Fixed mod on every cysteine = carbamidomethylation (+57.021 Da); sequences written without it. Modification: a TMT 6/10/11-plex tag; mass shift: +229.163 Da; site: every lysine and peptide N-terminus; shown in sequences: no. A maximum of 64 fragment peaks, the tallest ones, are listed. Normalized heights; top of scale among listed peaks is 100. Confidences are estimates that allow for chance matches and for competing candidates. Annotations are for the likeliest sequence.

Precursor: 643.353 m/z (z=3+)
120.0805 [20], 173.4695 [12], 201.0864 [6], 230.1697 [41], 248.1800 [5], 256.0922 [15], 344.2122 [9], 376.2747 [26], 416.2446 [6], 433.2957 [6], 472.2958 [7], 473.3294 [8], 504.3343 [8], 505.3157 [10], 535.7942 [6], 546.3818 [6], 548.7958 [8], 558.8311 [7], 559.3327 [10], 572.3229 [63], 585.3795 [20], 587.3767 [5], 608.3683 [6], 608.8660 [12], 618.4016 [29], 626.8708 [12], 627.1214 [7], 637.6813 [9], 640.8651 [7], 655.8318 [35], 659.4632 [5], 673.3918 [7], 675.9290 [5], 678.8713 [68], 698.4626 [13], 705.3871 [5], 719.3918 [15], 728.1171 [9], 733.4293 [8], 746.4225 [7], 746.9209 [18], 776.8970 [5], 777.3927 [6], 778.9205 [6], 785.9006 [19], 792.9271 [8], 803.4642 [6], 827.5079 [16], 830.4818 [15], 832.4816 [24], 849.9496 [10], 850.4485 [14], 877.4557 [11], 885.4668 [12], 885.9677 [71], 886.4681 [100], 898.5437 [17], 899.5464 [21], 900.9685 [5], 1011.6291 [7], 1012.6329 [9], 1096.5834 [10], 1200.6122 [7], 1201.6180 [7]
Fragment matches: -
Top hit: unknown

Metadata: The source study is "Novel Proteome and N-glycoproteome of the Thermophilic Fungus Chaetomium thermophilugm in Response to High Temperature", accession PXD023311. Organism: Thermochaetoides thermophila. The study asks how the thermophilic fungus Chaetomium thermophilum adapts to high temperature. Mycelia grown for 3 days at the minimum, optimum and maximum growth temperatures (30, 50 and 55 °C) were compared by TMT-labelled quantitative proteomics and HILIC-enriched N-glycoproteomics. Conditions of this sample: strain: CGMCC 3.17990; material: mycelium; medium: CCM medium; time: 3 days growth; temperature: 30, 50 and 55 °C mixed in one TMT set; fraction: 6. Digestion protease: trypsin. Instrument: Q Exactive Plus (fragmentation by HCD).